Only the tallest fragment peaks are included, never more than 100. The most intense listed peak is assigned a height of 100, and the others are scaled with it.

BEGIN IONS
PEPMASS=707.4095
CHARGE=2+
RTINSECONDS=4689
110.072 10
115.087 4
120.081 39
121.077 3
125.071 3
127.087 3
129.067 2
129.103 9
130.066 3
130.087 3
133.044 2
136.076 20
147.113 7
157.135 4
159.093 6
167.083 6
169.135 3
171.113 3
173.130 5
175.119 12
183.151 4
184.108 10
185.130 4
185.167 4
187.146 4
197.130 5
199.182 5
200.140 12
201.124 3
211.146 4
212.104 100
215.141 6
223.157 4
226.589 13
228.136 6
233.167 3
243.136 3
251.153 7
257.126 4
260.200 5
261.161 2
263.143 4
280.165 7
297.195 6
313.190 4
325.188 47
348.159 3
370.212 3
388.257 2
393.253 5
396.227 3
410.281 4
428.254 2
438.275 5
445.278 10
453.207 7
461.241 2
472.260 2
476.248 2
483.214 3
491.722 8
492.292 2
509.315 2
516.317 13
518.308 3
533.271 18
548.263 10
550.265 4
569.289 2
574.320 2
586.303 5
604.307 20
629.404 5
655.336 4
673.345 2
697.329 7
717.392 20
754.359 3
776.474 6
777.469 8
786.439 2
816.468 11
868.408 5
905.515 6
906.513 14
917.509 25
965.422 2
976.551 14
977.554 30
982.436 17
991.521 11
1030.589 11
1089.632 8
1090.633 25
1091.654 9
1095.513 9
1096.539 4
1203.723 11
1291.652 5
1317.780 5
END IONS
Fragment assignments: y1 +K at 147.11, y2 +L at 260.20, y3 +Q at 388.26, y4 +G at 445.28, y5 +A at 516.32, y6 +I at 629.40, y7 +F at 776.47, y8 +E at 905.52, y9 +A at 976.55, y10 +L at 1089.63, b2 +PN at 212.10, b3 +I at 325.19, b4 +L at 438.28, b5 +A at 509.32, y1-H2O at 129.10, y1-NH3 at 130.09, y4-NH3 at 428.25, a2 at 184.11, a3 at 297.20, a4 at 410.28, internal AGQ at 257.13, internal AEF at 348.16, internal IAGQ at 370.21, internal LAEF at 461.24, imm(F) at 120.08
Ranking:
1. PNILAEFIAGQLK (prob. 0.99)
PTMs: none
Molecular formula: C66H108N16O18
Error: +1.2 ppm
Share of listed intensity explained: 37%
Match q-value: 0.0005
Protein: Small ribosomal subunit protein uS3c (rps3, P56798)
Position in protein: 124-136
Measured neutral mass: 1412.804 Da

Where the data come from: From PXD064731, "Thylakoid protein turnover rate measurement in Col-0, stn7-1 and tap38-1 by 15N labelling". Sample species: Arabidopsis thaliana. Proteins were subjected to digestion with trypsin. Precursors were fragmented using HCD; instrument: Orbitrap Exploris 240.